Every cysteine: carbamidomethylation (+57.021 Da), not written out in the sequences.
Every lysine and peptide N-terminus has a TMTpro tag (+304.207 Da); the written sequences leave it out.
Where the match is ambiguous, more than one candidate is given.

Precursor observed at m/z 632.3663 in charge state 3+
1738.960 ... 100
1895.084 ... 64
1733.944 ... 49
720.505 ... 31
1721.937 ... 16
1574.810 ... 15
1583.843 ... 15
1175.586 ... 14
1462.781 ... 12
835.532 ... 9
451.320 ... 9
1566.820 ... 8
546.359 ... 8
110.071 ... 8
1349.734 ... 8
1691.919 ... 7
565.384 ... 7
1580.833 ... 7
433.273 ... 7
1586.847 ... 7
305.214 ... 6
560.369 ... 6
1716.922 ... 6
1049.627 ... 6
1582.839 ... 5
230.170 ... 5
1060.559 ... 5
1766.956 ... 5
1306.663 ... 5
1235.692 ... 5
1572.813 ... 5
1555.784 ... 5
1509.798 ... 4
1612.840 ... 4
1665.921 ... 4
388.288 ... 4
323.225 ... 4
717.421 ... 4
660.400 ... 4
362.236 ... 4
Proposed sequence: GAINGEVDDLRK
Confidence: 99%
Modifications: only the fixed ones | From protein: EMILIN-2 (Emilin2, F1LXD8)
Peak assignments: 305.214 [intact tag], 362.236 [b1], 433.273 [b2], 451.320 [y1], 546.359 [b3], 660.400 [b4], 717.421 [b5], 720.505 [y3], 835.532 [y4], 1049.627 [y6], 1060.559 [b8], 1175.586 [b9], 1235.692 [y8], 1349.734 [y9], 1895.084 [precursor]

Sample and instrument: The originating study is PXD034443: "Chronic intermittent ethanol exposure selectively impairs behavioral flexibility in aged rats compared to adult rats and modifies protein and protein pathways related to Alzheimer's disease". Derived from Rattus norvegicus. Recorded for this sample: material: hippocampus; time: young adult (8 weeks old at start); tmt mix: ethanol gavage and water gavage rats; fraction: 21. The peptides come from proteins digested with trypsin. Acquisition instrument: Q Exactive HF.